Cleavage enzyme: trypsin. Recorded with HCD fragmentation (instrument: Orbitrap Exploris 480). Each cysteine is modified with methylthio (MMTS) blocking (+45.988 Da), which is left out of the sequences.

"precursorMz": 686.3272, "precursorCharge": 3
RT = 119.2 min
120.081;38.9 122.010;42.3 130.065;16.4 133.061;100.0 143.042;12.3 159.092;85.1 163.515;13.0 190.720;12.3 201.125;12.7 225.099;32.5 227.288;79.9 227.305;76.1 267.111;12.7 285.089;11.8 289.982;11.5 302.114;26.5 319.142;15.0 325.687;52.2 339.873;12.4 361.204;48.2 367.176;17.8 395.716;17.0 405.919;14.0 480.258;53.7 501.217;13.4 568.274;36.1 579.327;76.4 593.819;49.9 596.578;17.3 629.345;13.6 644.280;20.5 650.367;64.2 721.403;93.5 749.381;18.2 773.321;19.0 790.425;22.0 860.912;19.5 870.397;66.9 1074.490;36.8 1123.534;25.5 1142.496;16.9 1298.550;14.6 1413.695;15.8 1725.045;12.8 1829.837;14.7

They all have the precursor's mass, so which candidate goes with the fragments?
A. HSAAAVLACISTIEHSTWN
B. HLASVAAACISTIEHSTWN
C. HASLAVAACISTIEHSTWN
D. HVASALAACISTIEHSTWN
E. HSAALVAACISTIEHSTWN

(E)
Matched b and y ion counts: 13 for A, 12 for B, 13 for C, 12 for D and 15 for E.

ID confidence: 0.99
Labelled peaks:
mz,ion
133.061,y1
319.142,y2
644.280,y5
773.321,y6
1074.490,y9
225.099,b2
367.176,b4
480.258,b5
579.327,b6
650.367,b7
325.687,b7^2
721.403,b8
361.204,b8^2
870.397,b9
1413.695,b14
302.114,y2-NH3
860.912,b17-H2O^2
201.125,int(IS)
267.111,int(EH)
159.092,W immonium